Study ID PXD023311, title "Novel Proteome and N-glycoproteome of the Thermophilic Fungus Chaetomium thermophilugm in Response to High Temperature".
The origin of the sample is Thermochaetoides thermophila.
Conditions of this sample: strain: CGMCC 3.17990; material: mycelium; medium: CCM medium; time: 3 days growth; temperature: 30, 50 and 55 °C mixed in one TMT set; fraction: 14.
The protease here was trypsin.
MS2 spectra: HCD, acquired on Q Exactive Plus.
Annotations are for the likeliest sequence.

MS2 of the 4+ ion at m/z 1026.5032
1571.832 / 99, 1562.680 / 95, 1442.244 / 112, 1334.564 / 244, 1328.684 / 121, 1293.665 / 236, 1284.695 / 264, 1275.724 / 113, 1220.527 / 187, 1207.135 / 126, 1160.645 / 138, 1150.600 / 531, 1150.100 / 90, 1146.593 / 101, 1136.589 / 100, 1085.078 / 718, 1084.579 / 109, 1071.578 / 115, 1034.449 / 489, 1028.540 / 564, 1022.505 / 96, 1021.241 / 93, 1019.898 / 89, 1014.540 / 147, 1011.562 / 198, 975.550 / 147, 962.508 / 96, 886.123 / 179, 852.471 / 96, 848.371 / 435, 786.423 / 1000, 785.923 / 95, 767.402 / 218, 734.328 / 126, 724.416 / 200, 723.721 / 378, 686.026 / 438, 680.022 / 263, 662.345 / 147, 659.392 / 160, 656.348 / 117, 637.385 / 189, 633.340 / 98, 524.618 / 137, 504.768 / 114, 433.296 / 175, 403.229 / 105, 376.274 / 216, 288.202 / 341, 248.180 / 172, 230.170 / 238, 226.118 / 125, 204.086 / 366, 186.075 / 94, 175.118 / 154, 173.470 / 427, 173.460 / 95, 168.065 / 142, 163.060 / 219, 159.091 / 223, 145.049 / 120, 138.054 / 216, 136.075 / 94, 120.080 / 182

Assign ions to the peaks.
ion	m/z
immonium W	159.091
y1	175.118
internal PGA	226.118
intact tag	230.170
y2	288.202
y3	403.229
b10^3	524.618
b14^3	633.340
b15^3	662.345
b16^3	686.026
b17^3	723.721
y6	734.328
b18^3	767.402
b10^2	786.423
y7	848.371
b21^3	886.123
b5	975.550
b16^2	1028.540
y8	1034.449
b17^2	1085.078
b18^2	1150.600
b19^2	1207.135
y9	1220.527
b21^2	1328.684
y10	1334.564
b23^2	1442.244
y12	1562.680
b10	1571.832

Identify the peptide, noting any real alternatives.
(+229.16)-K(+229.16)EGSDDRPIDPGATSALMIQDLNWWNTDDDIR [firm]

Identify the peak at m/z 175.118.
The annotation at m/z 175.118 is y1, which stands for the last residue (R), charge 1+.

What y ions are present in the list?
y1, y2, y3, y6, y7, y8, y9, y10 and y12.